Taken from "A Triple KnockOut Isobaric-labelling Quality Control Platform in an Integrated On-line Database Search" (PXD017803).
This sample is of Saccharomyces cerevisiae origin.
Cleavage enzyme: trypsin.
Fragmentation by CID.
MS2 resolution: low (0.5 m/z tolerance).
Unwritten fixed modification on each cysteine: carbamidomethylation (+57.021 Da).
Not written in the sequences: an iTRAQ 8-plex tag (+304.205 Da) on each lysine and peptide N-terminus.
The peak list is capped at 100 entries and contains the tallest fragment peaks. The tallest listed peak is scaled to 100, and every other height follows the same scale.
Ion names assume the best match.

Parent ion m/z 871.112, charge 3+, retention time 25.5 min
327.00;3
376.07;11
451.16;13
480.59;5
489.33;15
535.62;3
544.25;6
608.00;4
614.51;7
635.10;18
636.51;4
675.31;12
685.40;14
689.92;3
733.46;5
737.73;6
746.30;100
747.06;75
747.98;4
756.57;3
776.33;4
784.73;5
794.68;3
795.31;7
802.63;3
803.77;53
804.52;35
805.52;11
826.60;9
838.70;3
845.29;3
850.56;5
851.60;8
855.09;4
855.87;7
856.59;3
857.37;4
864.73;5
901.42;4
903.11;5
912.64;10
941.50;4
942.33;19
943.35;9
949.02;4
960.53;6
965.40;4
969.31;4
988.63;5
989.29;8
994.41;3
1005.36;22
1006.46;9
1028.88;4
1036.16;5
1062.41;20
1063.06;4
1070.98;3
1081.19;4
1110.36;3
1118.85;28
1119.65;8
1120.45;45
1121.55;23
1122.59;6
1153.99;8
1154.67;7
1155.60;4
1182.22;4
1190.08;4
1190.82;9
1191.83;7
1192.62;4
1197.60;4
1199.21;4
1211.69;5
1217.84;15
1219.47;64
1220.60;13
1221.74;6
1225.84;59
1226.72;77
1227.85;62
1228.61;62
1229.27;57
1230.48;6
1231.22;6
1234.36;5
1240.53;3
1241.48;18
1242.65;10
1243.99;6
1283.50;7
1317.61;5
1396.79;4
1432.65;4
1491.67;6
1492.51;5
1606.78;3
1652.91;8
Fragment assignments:
451.16  y3 +FER
635.10  y5 +PS
544.25  y9(2+)
1491.67  y12 +YLQ
746.30  y12(2+)
1606.78  y13 +D
803.77  y13(2+)
1062.41  y17(2+)
1118.85  y18(2+) +L
376.07  b1 +A
489.33  b2 +L
675.31  b3 +W
776.33  b4 +T
1005.36  b6 +ND
1120.45  b7 +D
1283.50  b8 +Y
826.60  b11(2+) +LQQ
1154.67  b17(2+)
1219.47  b18(2+) +E
845.29  y7-NH3
941.50  y8-H2O
942.33  y8-NH3
943.35  y8-NH3 isotope
1006.46  b6 isotope
1121.55  b7 isotope
1492.51  y12 isotope
Candidate: ALWTNDDYLQQPARPSFER
How sure: 0.99
Competing matches: none close
Monoisotopic mass: 2610.3134 Da
Share of listed intensity explained: 39%
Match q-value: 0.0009
Precursor neutral mass: 2610.314 Da
Cleavage: one end was not made by the enzyme